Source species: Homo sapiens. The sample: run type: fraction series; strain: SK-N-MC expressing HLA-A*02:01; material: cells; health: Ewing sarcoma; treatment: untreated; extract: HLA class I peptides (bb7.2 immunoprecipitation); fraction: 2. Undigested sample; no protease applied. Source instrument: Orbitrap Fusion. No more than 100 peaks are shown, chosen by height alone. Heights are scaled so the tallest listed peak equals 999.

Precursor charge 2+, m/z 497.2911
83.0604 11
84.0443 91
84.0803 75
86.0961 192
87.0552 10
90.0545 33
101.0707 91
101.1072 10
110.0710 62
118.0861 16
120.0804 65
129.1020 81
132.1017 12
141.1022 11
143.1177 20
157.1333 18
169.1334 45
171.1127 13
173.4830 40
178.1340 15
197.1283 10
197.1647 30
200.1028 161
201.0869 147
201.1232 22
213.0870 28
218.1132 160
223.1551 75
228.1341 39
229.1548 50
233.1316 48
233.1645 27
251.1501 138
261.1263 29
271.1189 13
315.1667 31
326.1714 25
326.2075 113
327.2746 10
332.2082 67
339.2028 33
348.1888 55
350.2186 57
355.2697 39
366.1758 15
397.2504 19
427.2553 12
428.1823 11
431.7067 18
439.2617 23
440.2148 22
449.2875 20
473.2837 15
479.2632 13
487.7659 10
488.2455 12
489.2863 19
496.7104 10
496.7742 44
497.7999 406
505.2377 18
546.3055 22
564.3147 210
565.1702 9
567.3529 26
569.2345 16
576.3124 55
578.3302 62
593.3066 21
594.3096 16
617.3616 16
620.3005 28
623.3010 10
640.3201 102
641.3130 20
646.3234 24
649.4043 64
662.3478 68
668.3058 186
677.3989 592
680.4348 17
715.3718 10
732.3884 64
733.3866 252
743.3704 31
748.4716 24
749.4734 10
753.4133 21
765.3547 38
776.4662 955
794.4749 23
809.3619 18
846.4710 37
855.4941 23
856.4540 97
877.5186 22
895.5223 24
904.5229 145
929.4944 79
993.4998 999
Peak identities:
90.0545 → y(1)
218.1132 → y(2)
251.1501 → b(2)
350.2186 → b(3)
449.2875 → b(4)
564.3147 → b(5)
677.3989 → b(6)
339.2028 → b(6)^2+
776.4662 → b(7)
904.5229 → b(8)
200.1028 → y(2)-H2O
201.0869 → y(2)-NH3
332.2082 → b(3)-H2O
546.3055 → b(5)-H2O
223.1551 → a(2)
649.4043 → a(6)
748.4716 → a(7)
228.1341 → int VQ
427.2553 → int LVVD
84.0443 → imm. Q-NH3
86.0961 → imm. L/I
101.0707 → imm. Q
110.0710 → imm. H
749.4734 → a(7) M+1
ID: HLVVDLVQA
Confidence in the match: firm, 99%
Mods: none
Formula: C45H76N12O13
Calculated mass: 992.5655 Da
Matched intensity: 46%
Bond coverage: 7 of 8
Taxon: Homo sapiens
Observed mass: 992.568 Da
Stretches of unproven order: H1-L2